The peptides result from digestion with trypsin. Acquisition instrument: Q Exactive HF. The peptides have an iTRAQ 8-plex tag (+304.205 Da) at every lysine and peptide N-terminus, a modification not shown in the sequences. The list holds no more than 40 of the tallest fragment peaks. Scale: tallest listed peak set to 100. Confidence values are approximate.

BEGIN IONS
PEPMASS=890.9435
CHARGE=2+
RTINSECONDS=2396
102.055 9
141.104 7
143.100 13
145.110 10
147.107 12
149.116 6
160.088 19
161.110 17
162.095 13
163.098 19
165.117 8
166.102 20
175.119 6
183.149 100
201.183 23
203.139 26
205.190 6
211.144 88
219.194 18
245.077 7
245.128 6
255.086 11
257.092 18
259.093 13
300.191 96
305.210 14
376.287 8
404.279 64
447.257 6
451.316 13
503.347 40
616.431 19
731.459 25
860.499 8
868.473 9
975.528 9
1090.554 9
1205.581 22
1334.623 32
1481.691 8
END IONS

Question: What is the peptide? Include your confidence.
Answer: VVLDEDDDEFPLA (prob. 99%)

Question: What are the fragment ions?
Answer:
183.149 PL-CO internal
300.191 y3
211.144 PL internal
404.279 b1
503.347 b2
1334.623 b9
203.139 y2
731.459 b4
1205.581 b8
616.431 b3
305.210 intact tag
102.055 Imm-E
975.528 b6
1090.554 b7
860.499 b5
1481.691 b10
376.287 a1
245.077 DE internal
245.128 FP internal
447.257 y4

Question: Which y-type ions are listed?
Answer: y2, y3 and y4.

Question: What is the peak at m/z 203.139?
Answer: Assignment for m/z 203.139: y2, i.e. the last 2 residues (LA), charge 1+.

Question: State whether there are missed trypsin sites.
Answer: None were missed.

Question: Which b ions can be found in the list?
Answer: b1, b2, b3, b4, b5, b6, b7, b8, b9 and b10.